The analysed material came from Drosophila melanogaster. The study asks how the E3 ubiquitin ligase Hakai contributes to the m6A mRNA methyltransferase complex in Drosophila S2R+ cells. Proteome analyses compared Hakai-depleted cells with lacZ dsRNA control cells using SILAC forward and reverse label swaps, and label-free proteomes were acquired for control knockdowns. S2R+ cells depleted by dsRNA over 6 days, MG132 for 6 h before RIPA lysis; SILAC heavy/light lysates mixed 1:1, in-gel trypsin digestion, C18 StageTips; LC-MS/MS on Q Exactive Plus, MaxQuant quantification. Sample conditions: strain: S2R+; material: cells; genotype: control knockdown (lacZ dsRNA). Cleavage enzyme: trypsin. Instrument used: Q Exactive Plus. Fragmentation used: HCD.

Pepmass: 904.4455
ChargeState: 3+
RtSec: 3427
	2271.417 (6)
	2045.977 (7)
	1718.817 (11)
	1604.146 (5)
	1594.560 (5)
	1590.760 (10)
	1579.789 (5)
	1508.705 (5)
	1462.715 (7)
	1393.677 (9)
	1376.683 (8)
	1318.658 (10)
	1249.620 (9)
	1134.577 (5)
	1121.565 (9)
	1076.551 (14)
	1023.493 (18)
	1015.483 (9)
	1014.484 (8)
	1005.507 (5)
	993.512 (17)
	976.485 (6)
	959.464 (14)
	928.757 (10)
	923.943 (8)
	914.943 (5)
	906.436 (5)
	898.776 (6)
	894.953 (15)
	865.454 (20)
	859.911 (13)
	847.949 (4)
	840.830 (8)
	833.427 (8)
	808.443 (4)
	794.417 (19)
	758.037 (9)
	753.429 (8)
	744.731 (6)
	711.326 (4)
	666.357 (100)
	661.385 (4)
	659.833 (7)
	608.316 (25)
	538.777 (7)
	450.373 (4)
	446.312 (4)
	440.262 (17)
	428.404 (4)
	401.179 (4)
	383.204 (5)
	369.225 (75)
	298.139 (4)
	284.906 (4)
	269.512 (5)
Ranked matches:
1. RPEPQPQTAAGGQGSQQQAQPEAPPR: very strong, 99%
Molecular formula: C112H179N39O40
Theoretical neutral mass: 2710.3172 Da
Explained intensity: 77%
Bond coverage: 14 of 25
Protein match: non-specific serine/threonine protein kinase (msn, Q9W002)
Stretches of unproven order: R1-E3, P4-Q5, P6-Q7, T8-A9, G11-Q13, G14-S15, P21-E22, P24-R26
Peak annotations:
  369.225 y3
  440.262 y4
  666.357 y6
  794.417 y7
  865.454 y8
  993.512 y9
  1121.565 y10
  1249.620 y11
  1393.677 y13
  383.204 b3
  608.316 b5
  833.427 b7
  1005.507 b9
  1076.551 b10
  538.777 b10²⁺
  1318.658 b13
  659.833 b13²⁺
  1462.715 b15
  1590.760 b16
  1718.817 b17
  859.911 b17²⁺
  923.943 b18²⁺
  959.464 b19²⁺
  2045.977 b20
  1023.493 b20²⁺
  976.485 y9-NH3
  914.943 b18-H2O²⁺
  1014.484 b20-H2O²⁺
  898.776 precursor-NH3³⁺
  298.139 int(PEA)
  401.179 int(QGSQ)